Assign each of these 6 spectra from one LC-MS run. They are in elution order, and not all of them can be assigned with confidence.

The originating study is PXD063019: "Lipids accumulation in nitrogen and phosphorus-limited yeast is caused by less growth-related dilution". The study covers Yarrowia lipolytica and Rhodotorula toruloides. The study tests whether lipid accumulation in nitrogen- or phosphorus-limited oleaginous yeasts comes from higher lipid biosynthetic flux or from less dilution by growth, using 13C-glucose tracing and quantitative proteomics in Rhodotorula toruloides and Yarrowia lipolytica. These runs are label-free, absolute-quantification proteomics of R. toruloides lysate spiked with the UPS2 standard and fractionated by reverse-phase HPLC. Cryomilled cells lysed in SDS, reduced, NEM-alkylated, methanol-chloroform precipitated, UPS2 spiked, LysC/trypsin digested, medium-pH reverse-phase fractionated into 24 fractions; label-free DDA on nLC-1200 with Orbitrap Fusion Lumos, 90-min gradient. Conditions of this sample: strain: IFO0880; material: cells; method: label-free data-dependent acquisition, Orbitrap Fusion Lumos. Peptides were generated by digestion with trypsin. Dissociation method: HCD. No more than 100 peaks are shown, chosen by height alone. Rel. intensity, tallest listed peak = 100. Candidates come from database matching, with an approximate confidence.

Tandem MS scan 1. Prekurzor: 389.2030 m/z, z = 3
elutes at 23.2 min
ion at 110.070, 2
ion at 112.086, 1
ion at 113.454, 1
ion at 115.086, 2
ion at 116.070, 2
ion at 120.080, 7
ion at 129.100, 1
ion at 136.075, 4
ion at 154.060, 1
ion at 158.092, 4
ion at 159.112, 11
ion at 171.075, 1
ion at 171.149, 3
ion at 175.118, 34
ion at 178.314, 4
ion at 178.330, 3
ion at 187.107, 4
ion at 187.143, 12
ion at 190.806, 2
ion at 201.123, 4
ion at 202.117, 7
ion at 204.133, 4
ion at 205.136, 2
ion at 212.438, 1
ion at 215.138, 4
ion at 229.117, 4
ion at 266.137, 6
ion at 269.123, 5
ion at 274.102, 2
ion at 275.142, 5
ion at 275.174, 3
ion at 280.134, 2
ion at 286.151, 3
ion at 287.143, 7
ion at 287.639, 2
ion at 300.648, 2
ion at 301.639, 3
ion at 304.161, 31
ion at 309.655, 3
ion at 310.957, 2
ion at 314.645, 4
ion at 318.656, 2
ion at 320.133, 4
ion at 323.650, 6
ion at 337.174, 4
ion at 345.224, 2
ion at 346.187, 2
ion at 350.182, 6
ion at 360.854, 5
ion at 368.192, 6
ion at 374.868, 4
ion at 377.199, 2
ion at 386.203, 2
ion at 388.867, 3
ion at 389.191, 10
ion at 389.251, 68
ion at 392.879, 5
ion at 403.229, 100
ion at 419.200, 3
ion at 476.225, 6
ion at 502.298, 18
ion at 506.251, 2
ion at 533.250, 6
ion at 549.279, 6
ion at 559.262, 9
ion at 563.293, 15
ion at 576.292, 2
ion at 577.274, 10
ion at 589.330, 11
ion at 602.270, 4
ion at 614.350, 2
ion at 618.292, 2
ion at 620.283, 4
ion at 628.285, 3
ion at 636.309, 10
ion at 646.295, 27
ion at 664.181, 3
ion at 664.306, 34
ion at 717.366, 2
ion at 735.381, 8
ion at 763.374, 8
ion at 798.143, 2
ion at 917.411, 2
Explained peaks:
175.118 y1 +R
304.161 y2 +E
403.229 y3 +V
202.117 y3²⁺
502.298 y4 +V
589.330 y5 +S
419.200 b3 +FRD
476.225 b4 +G
577.274 b5 +T
664.306 b6 +S
763.374 b7 +V
158.092 y1-NH3
286.151 y2-H2O
386.203 y3-NH3
337.174 y6-NH3²⁺
559.262 b5-H2O
280.134 b5-H2O²⁺
646.295 b6-H2O
323.650 b6-H2O²⁺
549.279 a5
636.309 a6
735.381 a7
159.112 internal SV-CO
187.107 internal SV
201.123 internal VE-CO
229.117 internal VE
274.102 internal DGT
112.086 imm. R-NH3
120.080 imm. F
Putative peptide: FRDGTSVVER - very high
Error: -1.3 ppm
Matched intensity: 59%
Neutral mass: 1164.587 Da

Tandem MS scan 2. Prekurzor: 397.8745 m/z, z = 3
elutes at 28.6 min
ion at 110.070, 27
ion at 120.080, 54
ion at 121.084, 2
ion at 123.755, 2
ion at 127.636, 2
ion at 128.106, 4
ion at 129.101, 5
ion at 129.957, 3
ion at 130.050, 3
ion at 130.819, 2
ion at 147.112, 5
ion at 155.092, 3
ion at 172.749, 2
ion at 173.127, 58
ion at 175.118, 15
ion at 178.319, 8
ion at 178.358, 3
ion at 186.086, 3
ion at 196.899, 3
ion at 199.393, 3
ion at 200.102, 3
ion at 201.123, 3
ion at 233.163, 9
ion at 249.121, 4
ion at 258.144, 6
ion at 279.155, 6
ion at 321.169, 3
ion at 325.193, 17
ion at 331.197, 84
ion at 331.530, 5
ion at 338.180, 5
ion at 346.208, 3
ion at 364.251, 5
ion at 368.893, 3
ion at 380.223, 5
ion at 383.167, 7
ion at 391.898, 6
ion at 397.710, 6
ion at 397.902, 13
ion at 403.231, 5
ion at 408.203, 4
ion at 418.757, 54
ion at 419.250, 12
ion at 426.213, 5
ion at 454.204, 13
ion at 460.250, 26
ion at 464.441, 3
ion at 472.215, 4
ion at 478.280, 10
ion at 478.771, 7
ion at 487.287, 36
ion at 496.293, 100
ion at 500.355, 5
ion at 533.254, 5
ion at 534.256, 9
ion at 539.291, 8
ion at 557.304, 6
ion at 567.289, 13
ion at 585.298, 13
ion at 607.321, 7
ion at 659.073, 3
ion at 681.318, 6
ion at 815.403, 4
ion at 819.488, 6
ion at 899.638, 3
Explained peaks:
147.112 y1 +K
346.208 y3 +AQ
403.231 y4 +G
460.250 y5 +G
607.321 y6 +F
472.215 b4
585.298 b5 +L
129.101 y1-H2O
258.144 y2-NH3
383.167 b3-H2O
454.204 b4-H2O
567.289 b5-H2O
557.304 a5
186.086 internal GGA
120.080 imm. F
121.084 imm. F M+1
Putative peptide: EDRALFGGAQK - very high
Error: -2.3 ppm
Matched intensity: 22%
Neutral mass: 1190.602 Da

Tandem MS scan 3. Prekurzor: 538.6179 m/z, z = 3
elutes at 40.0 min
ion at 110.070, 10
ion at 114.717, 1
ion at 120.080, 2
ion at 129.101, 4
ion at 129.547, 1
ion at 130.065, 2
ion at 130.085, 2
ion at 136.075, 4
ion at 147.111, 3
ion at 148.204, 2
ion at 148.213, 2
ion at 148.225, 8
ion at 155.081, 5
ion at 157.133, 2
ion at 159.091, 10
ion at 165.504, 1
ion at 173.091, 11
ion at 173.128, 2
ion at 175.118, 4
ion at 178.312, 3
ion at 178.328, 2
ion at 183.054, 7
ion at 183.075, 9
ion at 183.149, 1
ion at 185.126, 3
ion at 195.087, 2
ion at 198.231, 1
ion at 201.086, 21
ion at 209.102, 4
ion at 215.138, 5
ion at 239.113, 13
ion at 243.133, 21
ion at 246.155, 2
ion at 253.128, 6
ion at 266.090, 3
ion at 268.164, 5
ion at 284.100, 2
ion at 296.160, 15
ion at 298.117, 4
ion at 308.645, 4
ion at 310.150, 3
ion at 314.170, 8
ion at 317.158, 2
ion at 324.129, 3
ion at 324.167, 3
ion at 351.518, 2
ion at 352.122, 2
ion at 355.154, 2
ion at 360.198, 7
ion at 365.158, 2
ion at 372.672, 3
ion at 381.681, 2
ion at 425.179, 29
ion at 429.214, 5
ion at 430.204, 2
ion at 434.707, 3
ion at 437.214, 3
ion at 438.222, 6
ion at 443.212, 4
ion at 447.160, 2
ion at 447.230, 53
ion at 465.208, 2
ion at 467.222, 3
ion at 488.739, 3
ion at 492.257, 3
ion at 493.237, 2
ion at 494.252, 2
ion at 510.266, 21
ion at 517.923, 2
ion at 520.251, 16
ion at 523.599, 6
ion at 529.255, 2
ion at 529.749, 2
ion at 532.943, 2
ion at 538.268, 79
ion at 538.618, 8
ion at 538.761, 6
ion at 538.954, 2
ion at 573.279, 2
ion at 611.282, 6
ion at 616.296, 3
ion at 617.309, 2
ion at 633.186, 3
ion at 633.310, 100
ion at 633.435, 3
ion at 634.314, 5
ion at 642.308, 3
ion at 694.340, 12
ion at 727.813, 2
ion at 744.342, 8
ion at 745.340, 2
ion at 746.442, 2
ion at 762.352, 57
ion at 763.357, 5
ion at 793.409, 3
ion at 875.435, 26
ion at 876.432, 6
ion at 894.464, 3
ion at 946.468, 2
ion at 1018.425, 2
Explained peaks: none made
Putative peptide: no peptide assigned
Neutral mass: 1612.832 Da

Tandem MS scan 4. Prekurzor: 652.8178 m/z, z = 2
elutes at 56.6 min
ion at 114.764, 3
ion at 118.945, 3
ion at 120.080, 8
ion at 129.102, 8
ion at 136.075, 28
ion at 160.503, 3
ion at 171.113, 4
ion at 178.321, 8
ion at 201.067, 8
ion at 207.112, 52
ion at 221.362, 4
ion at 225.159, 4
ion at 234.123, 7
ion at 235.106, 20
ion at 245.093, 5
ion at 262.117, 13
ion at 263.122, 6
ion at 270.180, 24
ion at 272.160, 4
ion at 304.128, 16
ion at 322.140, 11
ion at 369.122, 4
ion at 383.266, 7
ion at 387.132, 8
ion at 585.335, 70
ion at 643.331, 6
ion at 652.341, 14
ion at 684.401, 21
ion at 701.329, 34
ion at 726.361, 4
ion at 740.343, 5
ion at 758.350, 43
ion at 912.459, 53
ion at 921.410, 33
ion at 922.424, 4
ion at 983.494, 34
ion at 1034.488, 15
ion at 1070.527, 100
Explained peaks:
585.335 y5
684.401 y6 +V
912.459 y7 +C[+125.0477]
983.494 y8 +A
1070.527 y9 +S
235.106 b2 +AY
322.140 b3 +S
304.128 b3-H2O
207.112 a2
369.122 internal SAC[+125.0477]-H2O
387.132 internal SAC[+125.0477]
136.075 imm. Y
Putative peptide: AYSAC[+125.0477]VPLAER - very high
Error: -1.6 ppm
Matched intensity: 60%
Neutral mass: 1303.621 Da

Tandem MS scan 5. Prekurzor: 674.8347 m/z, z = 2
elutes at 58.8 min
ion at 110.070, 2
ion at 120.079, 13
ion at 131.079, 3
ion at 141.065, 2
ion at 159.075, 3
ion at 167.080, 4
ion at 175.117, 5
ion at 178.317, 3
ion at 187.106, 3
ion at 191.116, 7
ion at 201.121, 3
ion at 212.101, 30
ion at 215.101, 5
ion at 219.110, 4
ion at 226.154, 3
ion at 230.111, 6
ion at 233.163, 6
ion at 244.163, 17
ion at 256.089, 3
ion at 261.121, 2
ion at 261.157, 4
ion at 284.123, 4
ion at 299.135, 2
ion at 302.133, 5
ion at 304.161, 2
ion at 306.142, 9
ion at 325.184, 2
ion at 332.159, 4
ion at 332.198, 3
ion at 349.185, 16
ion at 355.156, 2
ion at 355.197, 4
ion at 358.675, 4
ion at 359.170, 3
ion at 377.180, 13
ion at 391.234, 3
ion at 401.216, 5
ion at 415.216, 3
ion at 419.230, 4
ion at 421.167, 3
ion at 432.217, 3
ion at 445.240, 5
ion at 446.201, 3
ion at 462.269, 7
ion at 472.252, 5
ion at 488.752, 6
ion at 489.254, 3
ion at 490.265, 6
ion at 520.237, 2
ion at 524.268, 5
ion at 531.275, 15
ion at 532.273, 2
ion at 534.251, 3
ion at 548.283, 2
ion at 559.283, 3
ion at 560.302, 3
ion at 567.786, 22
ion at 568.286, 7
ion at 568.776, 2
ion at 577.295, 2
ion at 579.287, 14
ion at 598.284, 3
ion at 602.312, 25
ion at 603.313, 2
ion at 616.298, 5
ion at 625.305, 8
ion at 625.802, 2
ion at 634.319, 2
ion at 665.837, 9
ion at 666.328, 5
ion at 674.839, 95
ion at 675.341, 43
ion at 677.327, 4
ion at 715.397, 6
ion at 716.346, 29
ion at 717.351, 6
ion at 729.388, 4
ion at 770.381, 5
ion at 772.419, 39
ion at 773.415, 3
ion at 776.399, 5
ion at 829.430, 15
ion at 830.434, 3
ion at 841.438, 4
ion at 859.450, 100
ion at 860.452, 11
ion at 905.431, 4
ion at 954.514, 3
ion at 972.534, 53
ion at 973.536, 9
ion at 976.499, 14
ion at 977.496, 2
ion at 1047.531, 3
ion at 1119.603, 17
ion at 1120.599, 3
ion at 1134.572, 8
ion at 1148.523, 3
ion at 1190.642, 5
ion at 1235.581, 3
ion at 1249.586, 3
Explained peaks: none made
Putative peptide: not identified
Neutral mass: 1347.655 Da
Some peaks fit a peptide that may have been co-isolated: ASAFLSGIAGTEPK (2+), giving b2 159.075, y2 244.163, b4 377.180, b5 490.265, y5 531.275, b6 577.295, y6 602.312, b7 634.319, y7 715.397, y8 772.419, y9 859.450, y10 972.534, y11 1119.603, y12 1190.642

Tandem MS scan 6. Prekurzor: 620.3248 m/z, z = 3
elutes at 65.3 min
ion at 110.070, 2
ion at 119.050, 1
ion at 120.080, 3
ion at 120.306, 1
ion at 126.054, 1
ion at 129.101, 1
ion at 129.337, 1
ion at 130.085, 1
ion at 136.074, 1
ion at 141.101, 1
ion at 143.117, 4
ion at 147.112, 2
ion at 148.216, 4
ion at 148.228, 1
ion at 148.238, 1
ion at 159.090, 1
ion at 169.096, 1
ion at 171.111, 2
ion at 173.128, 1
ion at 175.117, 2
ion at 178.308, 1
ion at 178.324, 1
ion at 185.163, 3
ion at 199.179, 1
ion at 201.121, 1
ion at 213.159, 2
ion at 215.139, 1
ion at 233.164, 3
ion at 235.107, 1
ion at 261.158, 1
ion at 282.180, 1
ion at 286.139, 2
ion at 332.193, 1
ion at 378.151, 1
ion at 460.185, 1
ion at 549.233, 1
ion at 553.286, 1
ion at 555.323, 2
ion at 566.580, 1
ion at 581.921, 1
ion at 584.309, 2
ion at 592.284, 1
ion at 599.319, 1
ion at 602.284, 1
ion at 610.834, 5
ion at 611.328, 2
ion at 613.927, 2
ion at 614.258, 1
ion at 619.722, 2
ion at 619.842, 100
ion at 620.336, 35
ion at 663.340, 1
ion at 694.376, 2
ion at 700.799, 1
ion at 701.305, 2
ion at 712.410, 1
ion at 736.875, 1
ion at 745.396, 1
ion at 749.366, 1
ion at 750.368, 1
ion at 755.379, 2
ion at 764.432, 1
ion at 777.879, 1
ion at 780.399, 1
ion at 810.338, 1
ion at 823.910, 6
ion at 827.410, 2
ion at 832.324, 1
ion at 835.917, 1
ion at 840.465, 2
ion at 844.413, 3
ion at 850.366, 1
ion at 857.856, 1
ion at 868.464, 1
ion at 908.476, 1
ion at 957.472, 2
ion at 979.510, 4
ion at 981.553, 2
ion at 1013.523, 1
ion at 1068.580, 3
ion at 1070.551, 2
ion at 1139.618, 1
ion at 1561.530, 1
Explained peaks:
175.117 y1 +R
553.286 y5
755.379 y7 +TT
868.464 y8 +L
981.553 y9 +I
1139.618 y11 +SA
663.340 y13²⁺ +DA
736.875 y14²⁺ +F
780.399 y15²⁺ +S
823.910 y16²⁺ +S
213.159 b2 +LV
282.180 b3-H2O
185.163 a2
110.070 imm. H
120.080 imm. F
Putative peptide: LVSSFDASAILTTHPSGR - very high
Error: -3.2 ppm
Matched intensity: 11%
Neutral mass: 1857.953 Da